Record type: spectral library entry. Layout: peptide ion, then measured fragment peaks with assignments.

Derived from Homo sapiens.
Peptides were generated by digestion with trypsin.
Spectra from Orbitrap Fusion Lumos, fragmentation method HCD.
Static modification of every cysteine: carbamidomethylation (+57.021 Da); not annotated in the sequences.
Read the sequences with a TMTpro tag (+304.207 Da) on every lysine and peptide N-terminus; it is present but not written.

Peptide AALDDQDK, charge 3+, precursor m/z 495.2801
115.050 [1]
157.134 [2]
178.405 [6]
178.412 [5]
181.061 [3]
185.056 [6]
194.648 [2]
199.071 [2]
203.066 [5] internal DD-CO
209.056 [2]
213.051 [1]
226.082 [3]
226.163 [3] y1^2
227.066 [5]
229.118 [5] internal LD
230.077 [1]
230.170 [6]
231.061 [10] internal DD
232.177 [1]
233.180 [2]
244.093 [6] internal DQ
248.088 [2]
252.098 [1]
279.134 [2]
282.072 [3]
283.677 [3] y2^2
296.160 [1]
300.155 [2] internal ALD
305.214 [15] tag ion
324.083 [2]
338.701 [6] y3-H2O^2
342.093 [3]
344.145 [3] internal LDD
348.257 [5] a1
358.183 [2]
359.120 [2] internal DDQ
375.249 [1]
376.252 [32] b1
387.701 [2]
388.288 [12]
419.294 [6] a2
439.109 [1]
446.286 [3]
447.289 [100] b2
450.318 [2]
451.320 [51] y1
457.119 [1]
461.304 [1]
532.378 [6] a3
538.352 [2]
548.336 [2] y2-H2O
560.372 [39] b3
565.345 [1]
566.347 [47] y2
659.367 [1]
667.395 [2]
675.399 [33] b4
677.378 [17] y3-NH3
694.405 [3] y3
774.393 [1]
790.426 [13] b5
802.388 [2]
809.431 [2] y4
889.422 [1]
Confidence: 0.99

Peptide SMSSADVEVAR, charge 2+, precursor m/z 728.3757
143.844 [3]
143.955 [3]
144.512 [3]
144.624 [2]
158.092 [3] y1-NH3
175.119 [27] y1
178.407 [57]
178.413 [6]
229.118 [3]
229.130 [6] y2-NH3
230.170 [9]
233.180 [4]
246.156 [5] y2
305.215 [4] tag ion
328.198 [3] y3-NH3
345.225 [23] y3
364.251 [2] a1
375.694 [2]
392.247 [10] b1
442.212 [4]
474.267 [3] y4
491.746 [7]
523.287 [7] b2
556.267 [4]
573.335 [78] y5
610.319 [5] b3
670.352 [2] y6-H2O
671.336 [3] y6-NH3
688.362 [3] y6
697.351 [4] b4
707.363 [2]
713.370 [3]
719.371 [9] p-H2O^2
759.399 [4] y7
768.389 [5] b5
846.432 [6] y8
883.415 [52] b6
933.463 [12] y9
982.484 [10] b7
1064.503 [13] y10
1111.525 [31] b8
1151.535 [10]
1208.558 [2]
1210.594 [8] b9
1223.569 [7]
1226.579 [13]
1265.593 [2]
1276.591 [5]
1277.586 [10]
1280.596 [5]
1281.614 [8]
1283.603 [9]
1293.609 [23]
1294.606 [73]
1295.606 [98]
1298.616 [57]
1299.620 [68]
1300.624 [100]
1301.748 [2]
1322.600 [4]
1324.606 [3]
1326.613 [4]
1327.618 [4]
1328.618 [5]
Confidence: 0.99

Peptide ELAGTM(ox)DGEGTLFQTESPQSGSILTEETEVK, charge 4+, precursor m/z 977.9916
120.081 [5] immonium F
178.405 [41]
178.411 [58]
203.102 [4] internal TE-CO
213.087 [5] internal TE-H2O
226.118 [17] internal PQ
230.170 [5]
231.097 [12] internal TE
276.134 [8] internal FQ
302.098 [5] internal DGE
305.214 [5] tag ion
313.150 [8] internal SPQ
342.129 [6] internal TEE-H2O
360.140 [6] internal TEE
377.181 [5] internal FQT
379.722 [5]
434.257 [15] b1
439.193 [7]
451.320 [100] y1
453.239 [12]
457.204 [7] internal PQSGS
539.264 [5]
547.341 [16] b2
548.269 [12]
550.388 [81] y2
552.277 [6]
603.785 [6]
612.790 [11]
618.378 [39] b3
641.301 [5]
661.421 [6] y3-H2O
673.814 [13]
675.399 [11] b4
679.431 [25] y3
682.819 [16]
683.371 [5]
691.825 [11]
725.364 [7]
739.362 [11]
758.436 [5] b5-H2O
776.446 [19] b5
780.478 [29] y4
909.520 [22] y5
911.491 [6] y14^2
911.992 [13]
923.481 [17] b6
946.516 [5]
974.510 [7] b7-CH4SO
1038.506 [15] b7
1038.567 [10] y6
1095.529 [8] b8
1139.609 [23] y7
1160.571 [5] b9-CH4SO
1224.572 [20] b9
1252.694 [18] y8
1281.592 [5] b10
1364.629 [15] b11-H2O
1382.639 [12] b11
1477.710 [5] b12-H2O
1478.718 [5] b12-H2O 13C
1495.725 [14] b12
1642.789 [7] b13
1643.794 [9] b13 13C
1821.998 [7]
Confidence: 0.99

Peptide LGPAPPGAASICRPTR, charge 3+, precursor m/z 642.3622
175.119 [16] y1
178.409 [71]
226.118 [4] internal GPA
230.170 [5]
252.134 [6] internal PPG
305.214 [9] tag ion
322.210 [4]
323.171 [7] internal GPAP
373.219 [16] y3
390.303 [11] a1
394.208 [5] internal PPGAA
418.299 [28] b1
475.320 [40] b2
563.788 [4]
584.798 [6] y11-NH3^2
593.312 [8] y11^2
611.821 [3]
612.025 [6]
615.415 [19]
620.827 [6]
627.687 [5]
632.832 [4] y12-H2O^2
633.324 [53] y12-NH3^2
636.358 [8] p-H2O^3
672.324 [5] y5-NH3
725.882 [22] y14^2
745.882 [5] y15-NH3^2
754.393 [59] y15^2
776.933 [4] b13^2
810.936 [10]
837.463 [3]
846.953 [4]
848.457 [11]
861.985 [5]
872.440 [7] y7-NH3
873.457 [4]
873.960 [9]
874.459 [12]
875.972 [11]
876.968 [15]
881.972 [9]
882.471 [61]
882.971 [88]
884.978 [70]
885.479 [100]
889.467 [4] y7
896.969 [5]
898.975 [4]
943.476 [7] y8-NH3
1029.514 [6]
1071.536 [8] y10-NH3
1088.561 [4] y10
1125.582 [4]
1126.567 [8]
1143.593 [4]
1168.588 [33] y11-NH3
1185.614 [21] y11
1240.647 [3]
1265.641 [19] y12-NH3
1282.667 [16] y12
1336.680 [3] y13-NH3
1351.679 [3]
1507.777 [4] y15
1821.867 [3]
Confidence: 0.99